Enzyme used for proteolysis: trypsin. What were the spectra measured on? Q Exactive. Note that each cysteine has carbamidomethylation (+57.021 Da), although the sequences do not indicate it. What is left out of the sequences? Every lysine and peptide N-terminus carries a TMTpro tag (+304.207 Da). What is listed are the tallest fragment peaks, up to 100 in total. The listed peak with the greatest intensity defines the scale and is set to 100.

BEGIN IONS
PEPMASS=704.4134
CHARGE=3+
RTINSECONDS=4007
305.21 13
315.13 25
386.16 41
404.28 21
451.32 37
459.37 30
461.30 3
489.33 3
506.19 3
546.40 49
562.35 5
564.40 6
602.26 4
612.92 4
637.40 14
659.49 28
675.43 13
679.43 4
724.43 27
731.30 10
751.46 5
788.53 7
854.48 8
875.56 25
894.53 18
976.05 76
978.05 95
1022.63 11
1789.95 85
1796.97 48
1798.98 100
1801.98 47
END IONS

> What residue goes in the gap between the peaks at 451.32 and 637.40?
Subtraction gives 186.08, which matches the residue mass of tryptophan (W) (186.08).

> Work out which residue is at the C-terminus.
Lysine (K).

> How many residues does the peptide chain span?
The peptide has 13 residues.

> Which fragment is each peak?
y1 451.32, y2 637.40, y3 724.43, y5 894.53, y12^2 854.48, b1 404.28, b2 461.30, b3 562.35, b4 675.43, intact tag 305.21

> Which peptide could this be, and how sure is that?
VGTLWREAGLSWK (confident)

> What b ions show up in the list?
b1, b2, b3 and b4.

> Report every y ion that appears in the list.
y1, y2, y3, y5 and y12.

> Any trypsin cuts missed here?
1: after R6.